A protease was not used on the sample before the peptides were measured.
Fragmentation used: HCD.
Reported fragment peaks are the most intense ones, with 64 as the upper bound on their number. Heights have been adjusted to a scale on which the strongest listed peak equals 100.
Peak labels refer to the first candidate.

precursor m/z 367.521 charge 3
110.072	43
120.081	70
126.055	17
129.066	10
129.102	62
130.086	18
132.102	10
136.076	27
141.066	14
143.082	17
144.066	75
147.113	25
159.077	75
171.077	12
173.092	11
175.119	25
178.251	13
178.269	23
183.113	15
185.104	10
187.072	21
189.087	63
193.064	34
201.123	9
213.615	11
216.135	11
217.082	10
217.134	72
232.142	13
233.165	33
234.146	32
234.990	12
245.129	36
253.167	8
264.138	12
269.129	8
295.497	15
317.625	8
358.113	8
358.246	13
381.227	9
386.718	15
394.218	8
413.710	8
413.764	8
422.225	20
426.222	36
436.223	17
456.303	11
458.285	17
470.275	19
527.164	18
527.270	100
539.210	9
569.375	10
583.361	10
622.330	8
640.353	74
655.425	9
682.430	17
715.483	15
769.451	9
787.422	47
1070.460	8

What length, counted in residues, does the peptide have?
It contains 10 residues.

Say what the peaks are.
175.119 (y(1) +R), 232.142 (y(2) +G), 185.104 (y(3)++ +H), 426.222 (y(4) +G), 213.615 (y(4)++), 527.270 (y(5) +T), 264.138 (y(5)++), 640.353 (y(6) +L), 787.422 (y(7) +F), 394.218 (y(7)++), 295.497 (y(8)+++ +P), 217.082 (b(2) +DT), 189.087 (a(2)), 110.072 (imm H), 120.081 (imm F)

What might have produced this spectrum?
DTPFLTGHGR (99%)